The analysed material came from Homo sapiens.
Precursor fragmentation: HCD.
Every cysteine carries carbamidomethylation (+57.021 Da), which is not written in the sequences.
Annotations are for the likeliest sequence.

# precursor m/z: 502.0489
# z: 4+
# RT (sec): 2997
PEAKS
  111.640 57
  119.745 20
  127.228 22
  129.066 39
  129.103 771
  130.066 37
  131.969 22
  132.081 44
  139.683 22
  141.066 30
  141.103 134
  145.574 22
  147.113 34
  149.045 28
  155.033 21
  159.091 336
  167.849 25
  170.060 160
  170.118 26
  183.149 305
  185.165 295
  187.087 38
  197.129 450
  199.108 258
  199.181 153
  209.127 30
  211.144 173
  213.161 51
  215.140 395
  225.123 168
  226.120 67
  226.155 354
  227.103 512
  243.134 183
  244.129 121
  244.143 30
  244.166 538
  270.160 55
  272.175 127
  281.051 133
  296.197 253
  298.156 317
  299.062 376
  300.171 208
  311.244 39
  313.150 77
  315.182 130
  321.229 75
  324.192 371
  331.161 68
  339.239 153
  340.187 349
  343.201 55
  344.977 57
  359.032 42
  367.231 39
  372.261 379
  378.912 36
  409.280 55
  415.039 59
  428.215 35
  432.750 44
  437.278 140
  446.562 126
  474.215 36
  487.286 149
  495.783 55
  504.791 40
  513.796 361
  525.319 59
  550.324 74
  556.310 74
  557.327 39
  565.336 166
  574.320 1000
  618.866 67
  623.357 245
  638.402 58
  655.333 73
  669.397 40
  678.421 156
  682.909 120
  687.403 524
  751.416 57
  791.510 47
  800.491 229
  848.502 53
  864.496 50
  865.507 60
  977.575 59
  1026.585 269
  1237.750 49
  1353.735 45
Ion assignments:
- 147.113: y1
- 244.166: y2
- 372.261: y3
- 487.286: y4
- 574.320: y5
- 687.403: y6
- 800.491: y7
- 1026.585: y9
- 513.796: y9(2+)
- 618.866: y11(2+)
- 682.909: y12(2+)
- 243.134: b2
- 129.103: y1-H2O
- 226.155: y2-H2O
- 556.310: y5-H2O
- 669.397: y6-H2O
- 504.791: y9-H2O(2+)
- 225.123: b2-H2O
- 324.192: b3-H2O
- 437.278: b4-H2O
- 623.357: b5-H2O
- 848.502: b7-H2O
- 215.140: a2
- 183.149: int. PL-CO
- 185.165: int. LV-CO
- 199.108: int. PE-CO
- 211.144: int. PL
- 213.161: int. LV
- 227.103: int. PE
- 244.129: int. DK
- 272.175: int. LW-CO
- 300.171: int. LW
- 313.150: int. SDK-H2O
- 315.182: int. WK
- 331.161: int. SDK
- 339.239: int. KPL
- 340.187: int. LPE
- 428.215: int. SDKP
- 525.319: int. LWKP
- 550.324: int. PLPEL
- 655.333: int. PELLSD
- 159.091: imm. W
Sequence: ELVLWKPLPELLSDKPK [99%]
Modifications: none | Monoisotopic mass: 2004.1659 Da | Precursor error: +0.3 ppm | Bond coverage: 11 of 16 | Protein match: Coiled-coil domain-containing protein 117 (CCDC117, Q8IWD4) | Residues the ladder does not order: E1-L2, V3-W5, P7-L8, P9-E10